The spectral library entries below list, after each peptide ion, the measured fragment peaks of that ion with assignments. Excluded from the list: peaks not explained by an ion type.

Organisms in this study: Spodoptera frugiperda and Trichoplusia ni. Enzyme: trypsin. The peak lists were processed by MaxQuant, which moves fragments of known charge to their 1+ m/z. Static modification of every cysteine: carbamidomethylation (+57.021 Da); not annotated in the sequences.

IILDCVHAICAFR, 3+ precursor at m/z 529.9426
120.0806	8	imm F
133.0428	2	imm C(cam)
175.1191	4	y1
199.1807	42	a2
227.1760	10	b2
276.0663	2	int. DC
389.1473	11	int. LDC
553.2584	9	y4
666.3384	22	y5
737.3768	31	y6
874.4347	81	y7
973.5039	6	y8
1133.5341	17	y9
1248.5588	40	y10
1361.6465	100	y11
1474.7363	53	y12
Reliability: near certain

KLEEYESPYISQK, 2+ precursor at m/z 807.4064
129.1026	100	y1-18
130.0859	15	y1-17
147.1132	15	y1
242.1862	15	b2
257.1610	14	y2-18
362.2038	90	y3
735.4025	62	y6
822.4355	56	y7
879.4169	26	b7
951.4791	25	y8
1114.5361	22	y9
1139.5352	22	b9
1243.5876	26	y10
1252.6243	15	b10
1372.6241	58	y11
Reliability: near certain

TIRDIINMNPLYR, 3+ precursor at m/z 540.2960
136.0757	20	imm Y
274.6629	11	y4^2
338.1833	7	y2
486.2692	8	b4
548.3191	100	y4
599.3541	11	b5
662.3649	21	y5
712.4373	8	b6
826.4805	62	b7
Reliability: near certain

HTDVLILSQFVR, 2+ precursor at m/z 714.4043
120.0806	15	imm F
175.1188	16	y1
239.1136	38	b2
354.1398	21	b3
425.2138	6	a4
453.2098	12	b4
566.2914	9	b5
636.3488	17	y5
732.4079	4	y6-17
749.4323	32	y6
862.5149	57	y7
975.6058	53	y8
1074.6722	42	y9
1189.6946	100	y10
1290.7432	92	y11
1427.7998	55	parent
Reliability: near certain

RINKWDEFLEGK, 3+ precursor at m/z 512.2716
120.0806	47	imm F
129.1024	59	y1-18
130.0865	16	y1-17
147.1132	20	y1
159.0914	77	imm W
187.1083	11	y2-17
204.1335	87	y2
315.1672	16	y3-18
333.1770	28	y3
349.7090	16	b5^2
384.2343	17	b3
506.5956	16	parent-17^3
593.3349	15	y5
722.3829	24	y6
837.3973	100	y7
Reliability: near certain